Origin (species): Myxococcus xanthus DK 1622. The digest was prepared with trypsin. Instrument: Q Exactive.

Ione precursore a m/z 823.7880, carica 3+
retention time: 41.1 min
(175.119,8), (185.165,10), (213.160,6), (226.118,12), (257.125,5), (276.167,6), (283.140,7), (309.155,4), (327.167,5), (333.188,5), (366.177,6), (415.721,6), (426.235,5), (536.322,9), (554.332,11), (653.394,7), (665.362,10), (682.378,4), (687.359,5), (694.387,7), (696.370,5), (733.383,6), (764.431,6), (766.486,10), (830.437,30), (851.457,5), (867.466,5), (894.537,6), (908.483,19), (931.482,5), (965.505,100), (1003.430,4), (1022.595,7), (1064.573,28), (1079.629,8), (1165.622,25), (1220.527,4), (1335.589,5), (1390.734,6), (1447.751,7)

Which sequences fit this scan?
1. VLKGPSAIQQGPQTVGGSVEFITR - firm

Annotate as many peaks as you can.
175.119: y1
276.167: y2
536.322: y4
665.362: y5
333.188: y5++
764.431: y6
851.457: y7
426.235: y7++
908.483: y8
965.505: y9
1064.573: y10
1165.622: y11
1390.734: y13
1447.751: y14
213.160: b2
653.394: b7
766.486: b8
894.537: b9
1022.595: b10
1079.629: b11
687.359: y13-NH3++
694.387: b14-H2O++
185.165: a2
226.118: internal-PQ
257.125: internal-QQ
283.140: internal-QGP
309.155: internal-PQT-H2O
327.167: internal-PQT